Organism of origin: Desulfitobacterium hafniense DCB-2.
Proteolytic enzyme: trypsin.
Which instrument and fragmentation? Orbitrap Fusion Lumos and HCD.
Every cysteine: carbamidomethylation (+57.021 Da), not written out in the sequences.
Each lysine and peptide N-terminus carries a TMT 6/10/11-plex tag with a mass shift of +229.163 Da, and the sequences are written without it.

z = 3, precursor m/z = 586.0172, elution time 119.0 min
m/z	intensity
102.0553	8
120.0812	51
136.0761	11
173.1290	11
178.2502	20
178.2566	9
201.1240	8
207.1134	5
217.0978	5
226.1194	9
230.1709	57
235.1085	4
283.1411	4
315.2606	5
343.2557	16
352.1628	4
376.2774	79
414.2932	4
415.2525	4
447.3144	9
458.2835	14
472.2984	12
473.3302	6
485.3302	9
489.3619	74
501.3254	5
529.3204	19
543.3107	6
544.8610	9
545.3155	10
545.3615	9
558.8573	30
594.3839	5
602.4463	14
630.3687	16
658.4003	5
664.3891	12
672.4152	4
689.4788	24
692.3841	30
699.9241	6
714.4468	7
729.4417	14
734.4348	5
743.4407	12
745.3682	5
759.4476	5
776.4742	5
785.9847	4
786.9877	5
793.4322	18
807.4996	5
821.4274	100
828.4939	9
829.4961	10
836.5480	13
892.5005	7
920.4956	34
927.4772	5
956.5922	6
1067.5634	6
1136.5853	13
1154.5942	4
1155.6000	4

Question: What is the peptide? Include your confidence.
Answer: LEGYEVFSLIK - 99%

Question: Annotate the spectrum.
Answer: 102.0553 E immonium, 120.0812 F immonium, 136.0761 Y immonium, 173.1290 int SL-28, 201.1240 int SL, 207.1134 int FS-28, 217.0978 int FS-18, 230.1709 tag ion, 235.1085 int FS, 315.2606 a1, 343.2557 b1, 376.2774 y1, 472.2984 b2, 489.3619 y2, 501.3254 a3, 529.3204 b3, 602.4463 y3, 664.3891 a4, 689.4788 y4, 692.3841 b4, 793.4322 a5, 821.4274 b5, 836.5480 y5, 892.5005 a6, 920.4956 b6, 1067.5634 b7, 1136.5853 b8-18, 1154.5942 b8, 1155.6000 b8 13C